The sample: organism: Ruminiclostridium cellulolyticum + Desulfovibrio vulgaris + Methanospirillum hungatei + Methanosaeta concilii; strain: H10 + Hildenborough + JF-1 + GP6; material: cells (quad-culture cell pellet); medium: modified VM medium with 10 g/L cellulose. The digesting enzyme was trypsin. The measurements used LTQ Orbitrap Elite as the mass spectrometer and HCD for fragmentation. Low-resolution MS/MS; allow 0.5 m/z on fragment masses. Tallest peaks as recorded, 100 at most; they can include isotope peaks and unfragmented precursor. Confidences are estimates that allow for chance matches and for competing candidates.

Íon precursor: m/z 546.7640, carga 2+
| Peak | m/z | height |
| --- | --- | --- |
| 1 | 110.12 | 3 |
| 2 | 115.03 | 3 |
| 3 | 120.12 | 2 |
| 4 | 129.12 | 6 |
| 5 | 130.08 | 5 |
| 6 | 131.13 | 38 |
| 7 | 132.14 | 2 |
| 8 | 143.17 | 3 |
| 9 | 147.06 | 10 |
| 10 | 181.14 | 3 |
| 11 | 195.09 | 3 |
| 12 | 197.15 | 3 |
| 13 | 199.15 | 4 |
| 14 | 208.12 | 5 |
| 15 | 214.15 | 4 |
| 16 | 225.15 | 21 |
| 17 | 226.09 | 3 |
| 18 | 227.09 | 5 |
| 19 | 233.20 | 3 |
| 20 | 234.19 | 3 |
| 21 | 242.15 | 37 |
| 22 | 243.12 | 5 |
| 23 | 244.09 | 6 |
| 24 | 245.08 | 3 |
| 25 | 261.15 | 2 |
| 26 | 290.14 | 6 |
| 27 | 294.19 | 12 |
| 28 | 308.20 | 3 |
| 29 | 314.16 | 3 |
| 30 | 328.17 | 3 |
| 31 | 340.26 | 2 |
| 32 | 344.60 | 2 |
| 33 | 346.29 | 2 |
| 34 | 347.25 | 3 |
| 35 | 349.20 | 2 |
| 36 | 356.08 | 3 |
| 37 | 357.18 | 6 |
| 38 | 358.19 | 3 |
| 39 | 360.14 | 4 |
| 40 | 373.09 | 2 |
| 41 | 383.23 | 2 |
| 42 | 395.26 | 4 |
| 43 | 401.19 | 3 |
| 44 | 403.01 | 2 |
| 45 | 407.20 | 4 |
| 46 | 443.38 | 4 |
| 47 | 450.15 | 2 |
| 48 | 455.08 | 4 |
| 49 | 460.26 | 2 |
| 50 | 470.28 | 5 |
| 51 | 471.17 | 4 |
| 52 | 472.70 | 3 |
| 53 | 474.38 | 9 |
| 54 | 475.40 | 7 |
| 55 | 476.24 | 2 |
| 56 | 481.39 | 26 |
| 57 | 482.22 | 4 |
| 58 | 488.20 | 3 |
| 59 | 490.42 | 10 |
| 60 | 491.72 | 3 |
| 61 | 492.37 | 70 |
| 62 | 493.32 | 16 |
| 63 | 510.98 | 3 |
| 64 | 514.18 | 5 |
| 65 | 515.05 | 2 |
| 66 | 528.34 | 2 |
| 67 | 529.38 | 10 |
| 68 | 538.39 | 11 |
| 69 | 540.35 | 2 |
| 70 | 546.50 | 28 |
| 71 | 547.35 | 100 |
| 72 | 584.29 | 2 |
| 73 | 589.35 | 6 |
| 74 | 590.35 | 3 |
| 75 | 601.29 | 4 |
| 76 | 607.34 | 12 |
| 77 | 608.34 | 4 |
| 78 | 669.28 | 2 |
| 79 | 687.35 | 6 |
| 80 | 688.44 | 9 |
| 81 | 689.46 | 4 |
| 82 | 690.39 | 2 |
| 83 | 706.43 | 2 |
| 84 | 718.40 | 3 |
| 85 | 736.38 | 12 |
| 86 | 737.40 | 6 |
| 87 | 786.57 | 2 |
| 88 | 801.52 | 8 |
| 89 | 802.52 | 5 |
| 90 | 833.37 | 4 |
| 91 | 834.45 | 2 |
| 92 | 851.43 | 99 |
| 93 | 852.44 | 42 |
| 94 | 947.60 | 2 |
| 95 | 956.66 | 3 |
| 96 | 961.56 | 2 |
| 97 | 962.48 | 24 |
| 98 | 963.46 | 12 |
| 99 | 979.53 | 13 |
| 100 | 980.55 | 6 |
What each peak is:
| m/z | ion |
|---|---|
| 851.43 | y7 |
| 492.37 | y4 |
| 852.44 | y7 13C |
| 242.15 | b2 |
| 481.39 | y8-H2O 2+ |
| 962.48 | y8-NH3 |
| 225.15 | b2-NH3 |
| 493.32 | y4 13C |
| 979.53 | y8 |
| 736.38 | y6 |
| 294.19 | y2 |
| 607.34 | y5 |
| 963.46 | y8-NH3 13C |
| 147.06 | y1 |
| 490.42 | y8 2+ |
| 474.38 | y4-H2O |
| 357.18 | b3 |
| 589.35 | y5-H2O |
| 737.40 | y6 13C |
| 980.55 | y8 13C |
| 129.12 | y1-H2O |
| 214.15 | a2 |
| 601.29 | b5 |
| 608.34 | y5 13C |
| 395.26 | y3 |
| 833.37 | y7-H2O |
| 718.40 | y6-H2O |
| 584.29 | b5-NH3 |
| 340.26 | b3-NH3 |
| 120.12 | immonium F |
Candidates, best first:
1. LQDEDPTFK | very high, 99%
Chemical formula: C48H73N11O18
Source protein: Elongation factor G (Ccel_2879, B8I873)
Species: Ruminiclostridium cellulolyticum
Neutral mass: 1091.513 Da
Residues the ladder does not order: none